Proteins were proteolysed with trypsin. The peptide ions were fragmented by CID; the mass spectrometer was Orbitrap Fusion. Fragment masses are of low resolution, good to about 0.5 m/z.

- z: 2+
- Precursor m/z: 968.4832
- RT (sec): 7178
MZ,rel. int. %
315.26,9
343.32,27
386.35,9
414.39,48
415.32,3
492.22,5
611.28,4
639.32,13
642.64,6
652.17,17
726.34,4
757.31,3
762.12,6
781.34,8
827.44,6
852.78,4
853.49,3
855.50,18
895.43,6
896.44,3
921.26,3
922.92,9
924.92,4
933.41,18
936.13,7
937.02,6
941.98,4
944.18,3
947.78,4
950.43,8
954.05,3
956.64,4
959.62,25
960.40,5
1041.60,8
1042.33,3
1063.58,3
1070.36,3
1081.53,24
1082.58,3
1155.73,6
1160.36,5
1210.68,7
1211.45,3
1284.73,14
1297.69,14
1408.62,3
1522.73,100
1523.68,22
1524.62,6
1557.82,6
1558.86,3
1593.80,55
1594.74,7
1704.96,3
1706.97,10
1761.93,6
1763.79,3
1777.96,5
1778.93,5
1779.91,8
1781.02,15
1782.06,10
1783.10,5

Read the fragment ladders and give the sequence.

A neutral mass of 1934.952 Da follows from the precursor at m/z 968.4832 with charge 2+.

y series, reading in from the C-terminus, initial value water plus a proton (19.018):
y? 492.22: +473.20 = a stretch of undetermined residues
y? 781.34: +289.12 = a gap that may be C(+57.02) + E (this step gives no order)
y? 895.43: +114.09 = N
y? 1081.53: +186.10 = W
y? 1210.68: +129.15 = E
y? 1297.69: +87.01 = S
y? 1522.73: +225.04 = a gap that may be P + Q (this step gives no order)
y? 1593.80: +71.07 = A
Remainder from the last y ion to MH+: 342.16 = L/I with the terminal +229.16

b series, N-terminal end first, starting from the mass of a proton (1.007):
b1 343.32: +342.31 = L/I with the terminal +229.16
b2 414.39: +71.07 = A
b4 639.32: +224.93 = a gap that may be P + Q (this step gives no order)
b5 726.34: +87.02 = S
b6 855.50: +129.16 = E
b7 1041.60: +186.10 = W
b8 1155.73: +114.13 = N
b9 1284.73: +129.00 = E
b11 1557.82: +273.09 = a gap that may be C(+57.02) + L/I, or S + W (this step gives no order)
b12 1704.96: +147.14 = F
b13 1761.93: +56.97 = G
Interval from the last b ion to the full peptide (MH+ less H2O): 156.02 = R

Across the two ladders, b 1284.73 to the complement of y 492.22: 160.02 = C(+57.02)
Across the two ladders, b 1557.82 to the complement of y 492.22: 113.07 = L/I

From these steps alone: [+229.1629]-LA[224.93 Da]SEWNEC[+57.0215]LFGR. L stands for leucine or isoleucine, which have the same mass.

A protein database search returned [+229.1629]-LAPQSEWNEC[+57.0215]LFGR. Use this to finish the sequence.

PQ accounts for the 224.93 gap (calc. 225.111).
Peptide mass: 1934.951 Da (calculated).

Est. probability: 0.99
Interpreted peaks:
- a1, 315.26
- b1, 343.32
- a2, 386.35
- b2, 414.39
- b2 isotope, 415.32
- y4, 492.22
- b4, 639.32
- b5, 726.34
- y12^2, 762.12
- y6, 781.34
- a6, 827.44
- b6, 855.50
- y7, 895.43
- y7 isotope, 896.44
- precursor-H2O^2, 959.62
- b7, 1041.60
- y8-H2O, 1063.58
- y8, 1081.53
- y8 isotope, 1082.58
- b8, 1155.73
- y9, 1210.68
- b9, 1284.73
- y10, 1297.69
- y11-NH3, 1408.62
- y12, 1522.73
- y12 isotope, 1523.68
- b11, 1557.82
- b11 isotope, 1558.86
- y13, 1593.80
- y13 isotope, 1594.74
- b12, 1704.96
- b13, 1761.93